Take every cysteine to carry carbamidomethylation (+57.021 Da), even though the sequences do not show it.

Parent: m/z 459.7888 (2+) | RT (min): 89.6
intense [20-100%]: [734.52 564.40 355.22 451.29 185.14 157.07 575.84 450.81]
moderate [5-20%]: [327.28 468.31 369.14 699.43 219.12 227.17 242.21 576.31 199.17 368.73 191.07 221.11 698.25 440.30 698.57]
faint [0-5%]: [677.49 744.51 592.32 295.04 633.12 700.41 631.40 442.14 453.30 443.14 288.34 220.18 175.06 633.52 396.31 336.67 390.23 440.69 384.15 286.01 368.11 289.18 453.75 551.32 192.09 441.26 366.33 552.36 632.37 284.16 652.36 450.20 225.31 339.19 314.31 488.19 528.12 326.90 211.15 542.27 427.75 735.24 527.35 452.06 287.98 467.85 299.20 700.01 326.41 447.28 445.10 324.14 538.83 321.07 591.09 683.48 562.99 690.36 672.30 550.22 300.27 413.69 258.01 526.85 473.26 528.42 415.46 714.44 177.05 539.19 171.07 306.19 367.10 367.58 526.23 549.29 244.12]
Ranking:
  AIGLLYLR (almost certain, 99%)
PTMs: none; Elemental formula: C44H75N11O10; Calculated monoisotopic mass: 917.5698 Da; Share of listed intensity explained: 51%; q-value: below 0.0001
Fragment matches: 157.07 = a2 or y1-H2O; 175.06 = y1; 185.14 = b2; 242.21 = b3; 288.34 = y2; 327.28 = a4; 355.22 = b4; 450.81 = parent-H2O²⁺; 468.31 = b5; 564.40 = y4; 631.40 = b6; 677.49 = y5; 734.52 = y6; 744.51 = b7

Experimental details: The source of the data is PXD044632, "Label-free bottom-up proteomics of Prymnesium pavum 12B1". The sample under study is from Prymnesium parvum. Conditions of this sample: strain: 12B1; material: lyophilized cell pellet; extract: tryptic peptides (urea/SDS lysate). Digestion of the proteins employed trypsin. Acquisition details: instrument Orbitrap Fusion, fragmentation CID. Low-resolution MS/MS; allow 0.5 m/z on fragment masses.